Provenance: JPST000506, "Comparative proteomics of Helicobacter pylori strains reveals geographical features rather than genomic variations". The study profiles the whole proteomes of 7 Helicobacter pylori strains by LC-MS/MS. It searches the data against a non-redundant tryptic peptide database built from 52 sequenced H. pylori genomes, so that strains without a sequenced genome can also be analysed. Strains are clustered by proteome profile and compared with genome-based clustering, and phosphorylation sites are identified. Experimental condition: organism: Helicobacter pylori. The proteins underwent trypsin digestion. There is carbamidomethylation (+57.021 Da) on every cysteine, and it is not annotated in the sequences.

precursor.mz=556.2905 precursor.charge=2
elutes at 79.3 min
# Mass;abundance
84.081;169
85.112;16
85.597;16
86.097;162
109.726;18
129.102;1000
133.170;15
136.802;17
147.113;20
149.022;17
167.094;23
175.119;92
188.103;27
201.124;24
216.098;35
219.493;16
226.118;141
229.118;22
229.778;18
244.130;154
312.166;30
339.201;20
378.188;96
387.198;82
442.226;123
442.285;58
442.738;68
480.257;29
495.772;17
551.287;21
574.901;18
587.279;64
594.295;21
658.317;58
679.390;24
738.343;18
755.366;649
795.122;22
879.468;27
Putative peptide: IDKPAAEPDR
How sure: confident
Mods: none
Calculated mass: 1110.5669 Da
Precursor mass error: -0.4 ppm
Share of listed intensity explained: 42%
From protein: Large ribosomal subunit assembly factor BipA (bipA, O25225)
Protein positions: 129-138
Organism: Helicobacter pylori
Order not fixed by the main ion series: I1-D2, A6-E7, P8-D9
Labelled peaks: 84.081: immonium K-NH3; 86.097: immonium L/I; 175.119: y1; 201.124: a2; 229.118: b2; 339.201: b3-H2O; 378.188: y7 2+; 387.198: y3; 587.279: y5; 658.317: y6; 738.343: y7-NH3; 755.366: y7